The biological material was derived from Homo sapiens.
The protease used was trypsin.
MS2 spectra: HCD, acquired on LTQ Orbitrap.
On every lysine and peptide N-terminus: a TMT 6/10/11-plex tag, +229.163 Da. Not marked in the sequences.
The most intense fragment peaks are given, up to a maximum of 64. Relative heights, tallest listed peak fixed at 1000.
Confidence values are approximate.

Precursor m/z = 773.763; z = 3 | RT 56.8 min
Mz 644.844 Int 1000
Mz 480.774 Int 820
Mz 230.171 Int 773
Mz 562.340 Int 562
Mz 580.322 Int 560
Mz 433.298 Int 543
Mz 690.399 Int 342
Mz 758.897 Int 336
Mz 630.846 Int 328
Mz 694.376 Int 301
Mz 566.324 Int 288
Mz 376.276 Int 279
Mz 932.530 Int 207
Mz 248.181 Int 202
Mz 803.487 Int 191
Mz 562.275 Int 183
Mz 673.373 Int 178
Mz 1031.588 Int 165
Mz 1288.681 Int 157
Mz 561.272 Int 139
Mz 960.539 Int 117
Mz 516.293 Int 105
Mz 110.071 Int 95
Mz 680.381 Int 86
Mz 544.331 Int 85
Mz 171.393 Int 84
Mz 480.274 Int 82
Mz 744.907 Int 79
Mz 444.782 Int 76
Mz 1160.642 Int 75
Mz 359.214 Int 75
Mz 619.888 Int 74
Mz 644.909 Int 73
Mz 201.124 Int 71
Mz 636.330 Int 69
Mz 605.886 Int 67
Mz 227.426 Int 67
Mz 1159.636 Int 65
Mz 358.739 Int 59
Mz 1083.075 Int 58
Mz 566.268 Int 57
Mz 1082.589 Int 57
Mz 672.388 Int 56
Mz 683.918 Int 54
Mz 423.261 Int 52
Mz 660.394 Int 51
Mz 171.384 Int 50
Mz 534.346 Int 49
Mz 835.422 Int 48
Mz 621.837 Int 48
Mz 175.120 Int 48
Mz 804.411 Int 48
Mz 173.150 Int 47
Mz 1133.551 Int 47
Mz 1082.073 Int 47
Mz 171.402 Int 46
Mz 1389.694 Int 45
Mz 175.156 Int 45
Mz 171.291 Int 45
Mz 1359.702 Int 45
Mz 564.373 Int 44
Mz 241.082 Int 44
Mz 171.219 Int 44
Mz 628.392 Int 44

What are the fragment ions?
{"376.276": "y1+ +K", "433.298": "y2+ +G", "562.340": "y3+ +E", "690.399": "y4+ +Q", "803.487": "y5+ +L", "932.530": "y6+ +E", "1160.642": "y8+ +EV", "359.214": "b1+ +E", "358.739": "b2++ +K", "423.261": "b3++ +E", "960.539": "b4+ +D", "480.774": "b4++", "1031.588": "b5+ +A", "516.293": "b5++", "1159.636": "b6+ +Q", "580.322": "b6++", "1288.681": "b7+ +E", "644.844": "b7++", "694.376": "b8++ +V", "758.897": "b9++ +E", "544.331": "y3-H2O+", "672.388": "y4-H2O+", "673.373": "y4-NH3+", "636.330": "b7-NH3++", "230.171": "tag ion"}

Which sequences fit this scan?
EKEDAQEVELQEGK, 99%

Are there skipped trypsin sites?
1: after K2.

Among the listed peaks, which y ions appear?
y1, y2, y3, y4, y5, y6 and y8.

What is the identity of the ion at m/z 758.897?
The signal at m/z 758.897 corresponds to b9++, namely the first 9 residues (EKEDAQEVE), charge 2+.

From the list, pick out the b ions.
b1, b2, b3, b4, b5, b6, b7, b8 and b9.